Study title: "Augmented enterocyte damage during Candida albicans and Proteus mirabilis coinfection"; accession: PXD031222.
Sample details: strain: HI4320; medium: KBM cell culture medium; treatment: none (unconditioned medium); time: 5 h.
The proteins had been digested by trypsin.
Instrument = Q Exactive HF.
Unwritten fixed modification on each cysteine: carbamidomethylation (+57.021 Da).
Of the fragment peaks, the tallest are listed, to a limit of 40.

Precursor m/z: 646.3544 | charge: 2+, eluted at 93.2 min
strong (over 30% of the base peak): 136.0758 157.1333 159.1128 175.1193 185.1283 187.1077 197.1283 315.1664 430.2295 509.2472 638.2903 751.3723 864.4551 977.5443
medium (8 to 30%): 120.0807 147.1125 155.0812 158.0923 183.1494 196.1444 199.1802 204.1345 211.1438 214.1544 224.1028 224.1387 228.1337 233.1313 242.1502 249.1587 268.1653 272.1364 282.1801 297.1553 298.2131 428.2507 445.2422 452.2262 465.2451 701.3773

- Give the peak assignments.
  136.0758 -> imm. Y | 158.0923 -> y1-NH3 | 159.1128 -> a2 | 175.1193 -> y1 | 187.1077 -> b2 | 214.1544 -> internal QL-CO | 228.1337 -> internal VQ | 242.1502 -> internal QL | 272.1364 -> y3-NH3 | 297.1553 -> b3-H2O | 315.1664 -> b3 | 428.2507 -> b4 | 452.2262 -> y4 | 509.2472 -> y5 | 638.2903 -> y6 | 751.3723 -> y7 | 864.4551 -> y8 | 977.5443 -> y9

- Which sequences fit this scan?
  SVQLLLEGYGGR [confident, 99%]

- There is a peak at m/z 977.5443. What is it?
  You are looking at y9 at m/z 977.5443, which corresponds to the last 9 residues (LLLEGYGGR), charge 1+.

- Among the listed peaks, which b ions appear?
  b2, b3 and b4.